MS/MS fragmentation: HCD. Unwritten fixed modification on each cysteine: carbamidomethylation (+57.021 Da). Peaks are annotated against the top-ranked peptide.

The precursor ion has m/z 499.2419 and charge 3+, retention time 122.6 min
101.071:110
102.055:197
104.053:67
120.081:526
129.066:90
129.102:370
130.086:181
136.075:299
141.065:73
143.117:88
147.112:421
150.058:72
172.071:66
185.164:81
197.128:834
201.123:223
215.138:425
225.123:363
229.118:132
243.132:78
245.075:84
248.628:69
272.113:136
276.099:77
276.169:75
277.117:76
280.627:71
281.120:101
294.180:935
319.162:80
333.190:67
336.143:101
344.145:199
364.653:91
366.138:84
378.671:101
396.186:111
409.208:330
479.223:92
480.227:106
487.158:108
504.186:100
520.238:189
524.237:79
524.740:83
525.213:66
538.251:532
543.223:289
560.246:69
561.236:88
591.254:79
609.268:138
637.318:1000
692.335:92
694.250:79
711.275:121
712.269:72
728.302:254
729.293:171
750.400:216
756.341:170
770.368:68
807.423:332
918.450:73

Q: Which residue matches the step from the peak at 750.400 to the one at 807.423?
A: They sit 57.023 apart, and that matches glycine (G) (residue mass 57.021).

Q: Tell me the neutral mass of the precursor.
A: Computed: 1494.704 Da. Method: (m/z − 1.00728) × 3.

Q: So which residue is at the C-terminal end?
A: K (lysine).

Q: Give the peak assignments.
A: immonium Q (101.071); a1 (102.055); immonium M (104.053); immonium F (120.081); y1-H2O (129.102); y1-NH3 (130.086); y1 (147.112); int GN (172.071); int VE-CO (201.123); a2 (215.138); b2-H2O (225.123); int VE (229.118); b2 (243.132); int ED (245.075); int M(ox)Q (276.099); y2-H2O (276.169); y2 (294.180); y5++ (319.162); int VED (344.145); b4-H2O (396.186); y3 (409.208); y4-H2O (520.238); y4 (538.251); b5-H2O (543.223); b5 (561.236); y5 (637.318); b7-H2O (728.302); y6 (750.400); y7 (807.423); y8-NH3 (918.450)

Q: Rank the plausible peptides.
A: ELGNM(ox)QGLVEDFK - secure

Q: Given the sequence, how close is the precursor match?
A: The expected m/z is 499.2414, making the error +1.0 ppm.

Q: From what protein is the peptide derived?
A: Keratin, type II cytoskeletal 8 (KRT8, P05787), residues 164 to 176.